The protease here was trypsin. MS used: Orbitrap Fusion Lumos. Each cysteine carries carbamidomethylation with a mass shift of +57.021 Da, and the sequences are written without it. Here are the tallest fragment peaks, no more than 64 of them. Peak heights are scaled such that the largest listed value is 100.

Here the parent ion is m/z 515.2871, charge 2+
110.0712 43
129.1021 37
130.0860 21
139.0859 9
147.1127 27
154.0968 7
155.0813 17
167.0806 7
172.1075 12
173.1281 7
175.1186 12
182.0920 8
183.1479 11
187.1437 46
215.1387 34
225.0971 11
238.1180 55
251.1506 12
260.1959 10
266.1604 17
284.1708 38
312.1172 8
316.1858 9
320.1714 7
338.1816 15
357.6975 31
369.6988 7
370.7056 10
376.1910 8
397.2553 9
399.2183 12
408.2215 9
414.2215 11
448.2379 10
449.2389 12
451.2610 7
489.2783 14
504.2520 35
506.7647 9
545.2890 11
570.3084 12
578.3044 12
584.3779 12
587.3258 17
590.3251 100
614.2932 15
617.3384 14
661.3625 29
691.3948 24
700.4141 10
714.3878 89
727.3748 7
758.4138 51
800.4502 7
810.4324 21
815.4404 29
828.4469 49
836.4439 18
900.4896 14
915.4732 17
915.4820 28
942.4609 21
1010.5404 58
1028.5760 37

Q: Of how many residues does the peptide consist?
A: Number of residues: 10.

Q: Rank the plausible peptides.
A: TLTPISGGQR
Reliability: 0.85
Not ruled out: ISHLFFHK selected as M+1, probability 0.05
Another sequence also explains some of the peaks.

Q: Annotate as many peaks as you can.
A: 714.3878 y7, 187.1437 a2, 504.2520 y5, 215.1387 b2, 357.6975 y7²⁺, 815.4404 y8, 617.3384 y6, 175.1186 y1, 399.2183 y8-H2O²⁺, 316.1858 b3, 408.2215 y8²⁺

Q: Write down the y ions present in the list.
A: y1, y5, y6, y7 and y8.

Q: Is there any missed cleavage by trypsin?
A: No missed sites.

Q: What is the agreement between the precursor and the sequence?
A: A theoretical m/z of 515.2880 puts the error at -1.8 ppm.